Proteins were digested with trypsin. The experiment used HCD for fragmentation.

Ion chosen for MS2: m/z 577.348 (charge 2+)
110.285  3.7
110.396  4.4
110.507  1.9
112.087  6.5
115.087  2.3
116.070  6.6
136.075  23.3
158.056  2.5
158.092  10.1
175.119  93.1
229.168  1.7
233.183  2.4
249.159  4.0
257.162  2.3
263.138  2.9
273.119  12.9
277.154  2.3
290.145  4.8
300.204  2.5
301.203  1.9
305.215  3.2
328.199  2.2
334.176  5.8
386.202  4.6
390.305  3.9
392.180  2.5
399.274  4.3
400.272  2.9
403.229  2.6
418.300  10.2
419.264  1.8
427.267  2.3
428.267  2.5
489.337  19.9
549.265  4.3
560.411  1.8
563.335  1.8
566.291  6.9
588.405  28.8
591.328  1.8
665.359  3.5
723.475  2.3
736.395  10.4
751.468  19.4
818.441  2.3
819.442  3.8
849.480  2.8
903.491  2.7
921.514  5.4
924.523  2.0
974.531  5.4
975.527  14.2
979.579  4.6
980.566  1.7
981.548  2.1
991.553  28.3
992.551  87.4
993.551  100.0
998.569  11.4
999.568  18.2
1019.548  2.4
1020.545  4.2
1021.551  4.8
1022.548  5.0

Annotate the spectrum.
{"175.119": "y1 +R", "290.145": "y2 +D", "403.229": "y3 +I", "566.291": "y4 +Y", "665.359": "y5 +V", "736.395": "y6 +A", "418.300": "b1 +[+304.2071]-L", "489.337": "b2 +A", "588.405": "b3 +V", "751.468": "b4 +Y", "979.579": "b6 +ID", "158.092": "y1-17", "273.119": "y2-17", "386.202": "y3-17", "549.265": "y4-17", "390.305": "a1", "560.411": "a3", "723.475": "a4", "249.159": "int. YI-28", "263.138": "int. VY", "277.154": "int. YI", "334.176": "int. AVY", "392.180": "int. YID", "112.087": "immonium R-17", "136.075": "immonium Y", "305.215": "tag ion"}

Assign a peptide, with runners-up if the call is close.
[+304.2071]-LAVYIDR (99%)

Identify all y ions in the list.
y1, y2, y3, y4, y5 and y6.